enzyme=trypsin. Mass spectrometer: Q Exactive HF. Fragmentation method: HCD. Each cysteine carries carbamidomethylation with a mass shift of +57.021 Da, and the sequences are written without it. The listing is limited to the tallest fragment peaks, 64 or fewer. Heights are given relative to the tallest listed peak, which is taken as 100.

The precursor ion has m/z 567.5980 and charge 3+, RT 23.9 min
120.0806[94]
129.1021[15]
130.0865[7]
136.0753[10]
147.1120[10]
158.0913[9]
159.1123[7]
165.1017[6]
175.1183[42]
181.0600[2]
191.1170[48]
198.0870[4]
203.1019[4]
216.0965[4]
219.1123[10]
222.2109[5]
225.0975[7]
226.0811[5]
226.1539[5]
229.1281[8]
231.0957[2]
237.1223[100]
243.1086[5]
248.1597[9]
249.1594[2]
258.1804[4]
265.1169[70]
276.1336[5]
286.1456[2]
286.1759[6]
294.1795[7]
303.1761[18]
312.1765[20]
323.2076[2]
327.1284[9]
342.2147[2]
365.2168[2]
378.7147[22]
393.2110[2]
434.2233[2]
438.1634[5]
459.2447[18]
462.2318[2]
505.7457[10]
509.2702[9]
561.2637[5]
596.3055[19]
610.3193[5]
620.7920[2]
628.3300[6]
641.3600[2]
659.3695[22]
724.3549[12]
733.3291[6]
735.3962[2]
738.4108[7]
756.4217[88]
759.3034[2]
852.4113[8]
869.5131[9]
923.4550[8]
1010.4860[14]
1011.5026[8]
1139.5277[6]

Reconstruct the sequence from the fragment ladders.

With m/z 567.5980 and charge 3+, the precursor has a neutral mass of 1699.772 Da.

The y ions, taken from the C-terminus, build up from water plus a proton (19.018):
y1 175.1183: +156.1005 = R
y2 312.1765: +137.0582 = H
y3 459.2447: +147.0682 = F
y4 596.3055: +137.0608 = H
y5 724.3549: +128.0494 = Q
y6 852.4113: +128.0564 = Q
y7 923.4550: +71.0437 = A
y8 1010.4860: +87.0310 = S
y9 1139.5277: +129.0417 = E
Interval from the last y ion to the full peptide (MH+): 561.25 = a gap of unknown composition

From these steps alone: <gap 561.25>ESAQQHFHR.

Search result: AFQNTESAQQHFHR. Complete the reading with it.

561.25 = AFQNT (calculated 561.255)
Whole peptide: calculated 1699.782 Da, measured 1699.772.

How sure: 99%
Fragment assignments:
- y1, 175.1183
- y2, 312.1765
- y3, 459.2447
- y4, 596.3055
- y5, 724.3549
- y6, 852.4113
- y7, 923.4550
- y7^2, 462.2318
- y8, 1010.4860
- y8^2, 505.7457
- y9, 1139.5277
- y10^2, 620.7920
- b2, 219.1123
- y1-NH3, 158.0913
- y9-H2O^2, 561.2637
- y12-NH3^2, 733.3291
- a2, 191.1170
- imm. F, 120.0806